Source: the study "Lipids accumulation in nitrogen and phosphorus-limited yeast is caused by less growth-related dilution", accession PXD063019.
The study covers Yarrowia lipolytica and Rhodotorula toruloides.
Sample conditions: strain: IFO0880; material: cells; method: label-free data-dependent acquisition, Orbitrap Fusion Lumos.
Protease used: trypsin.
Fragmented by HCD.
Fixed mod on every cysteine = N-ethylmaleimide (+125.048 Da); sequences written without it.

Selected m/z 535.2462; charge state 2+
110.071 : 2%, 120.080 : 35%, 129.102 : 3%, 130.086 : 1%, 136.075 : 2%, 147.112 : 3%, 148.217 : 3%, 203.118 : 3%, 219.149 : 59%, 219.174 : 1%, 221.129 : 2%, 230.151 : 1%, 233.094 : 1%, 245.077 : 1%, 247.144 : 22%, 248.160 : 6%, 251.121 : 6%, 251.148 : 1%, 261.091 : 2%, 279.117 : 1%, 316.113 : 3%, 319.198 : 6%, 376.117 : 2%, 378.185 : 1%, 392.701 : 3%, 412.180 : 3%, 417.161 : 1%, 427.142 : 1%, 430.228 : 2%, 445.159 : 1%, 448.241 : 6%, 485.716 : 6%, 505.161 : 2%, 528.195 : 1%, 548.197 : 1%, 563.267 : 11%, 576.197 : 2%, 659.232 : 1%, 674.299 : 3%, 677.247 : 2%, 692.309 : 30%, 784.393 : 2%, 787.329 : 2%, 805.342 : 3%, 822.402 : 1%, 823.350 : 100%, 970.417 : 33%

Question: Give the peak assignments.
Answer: {"y7": 823.350, "a2": 219.149, "imm F": 120.080, "y8": 970.417, "y6": 692.309, "b2": 247.144, "y5": 563.267, "int. FM-CO": 251.121, "y3": 319.198, "y8^2+": 485.716, "y4": 448.241, "y2": 248.160, "y1-H2O": 129.102, "y7^2+": 412.180, "y6-H2O": 674.299, "int. DEA": 316.113, "y1": 147.112, "y7-H2O": 805.342, "int. MEDE": 505.161, "int. MED": 376.117, "int. ME": 261.091, "y4-H2O": 430.228, "int. EDEA": 445.159, "int. ED": 245.077, "int. FM": 279.117, "y1-NH3": 130.086, "y2-H2O": 230.151, "int. ME-CO": 233.094, "b3": 378.185, "int. DEAT": 417.161}

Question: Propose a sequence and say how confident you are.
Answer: VFMEDEATK - almost certain

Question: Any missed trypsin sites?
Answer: Zero.